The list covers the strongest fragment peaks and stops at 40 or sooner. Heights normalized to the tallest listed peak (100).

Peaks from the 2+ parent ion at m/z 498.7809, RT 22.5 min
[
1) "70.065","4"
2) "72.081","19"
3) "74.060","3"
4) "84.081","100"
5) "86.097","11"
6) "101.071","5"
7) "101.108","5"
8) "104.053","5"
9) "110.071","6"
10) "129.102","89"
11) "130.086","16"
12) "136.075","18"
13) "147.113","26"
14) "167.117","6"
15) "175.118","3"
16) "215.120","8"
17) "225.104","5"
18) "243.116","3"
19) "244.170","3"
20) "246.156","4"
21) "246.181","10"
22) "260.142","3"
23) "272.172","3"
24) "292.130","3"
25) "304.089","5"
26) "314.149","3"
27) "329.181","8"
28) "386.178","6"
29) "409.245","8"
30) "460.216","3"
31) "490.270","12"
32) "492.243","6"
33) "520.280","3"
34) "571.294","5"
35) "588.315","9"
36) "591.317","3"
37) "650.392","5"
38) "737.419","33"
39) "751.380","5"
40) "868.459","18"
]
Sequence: KMSIQYVK
Assignment confidence: very strong, 99%
Other contenders: n/a
Mods: none
Precursor mass error: -0.1 ppm
Bond coverage: 6 of 7
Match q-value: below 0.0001
Measured neutral mass: 995.547 Da
Residues the ladder does not order: I4-Q5
Explained peaks:
m/z 147.113: y1
m/z 246.181: y2
m/z 409.245: y3
m/z 650.392: y5
m/z 737.419: y6
m/z 868.459: y7
m/z 260.142: b2
m/z 588.315: b5
m/z 751.380: b6
m/z 129.102: y1-H2O
m/z 130.086: y1-NH3
m/z 520.280: y4-NH3
m/z 243.116: b2-NH3
m/z 571.294: b5-NH3
m/z 101.108: a1
m/z 490.270: parent-NH3^2+
m/z 292.130: internal-QY
m/z 329.181: internal-SIQ
m/z 492.243: internal-SIQY
m/z 72.081: imm(V)
m/z 84.081: imm(K-NH3)
m/z 86.097: imm(L/I)
m/z 101.071: imm(Q)
m/z 104.053: imm(M)
m/z 136.075: imm(Y)

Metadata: The sample was sourced from Maribacter sp. MAR_2009_72. Sample details: strain: MAR_2009_72 (DSM 29384); material: cells; medium: HaHa_100V with 0.3 g/L casamino acids; treatment: galactose; dose: 2 g/L; time: harvest at OD600 0.25. Proteins were proteolysed with trypsin. The spectra come from Q Exactive HF, and fragmentation was by HCD.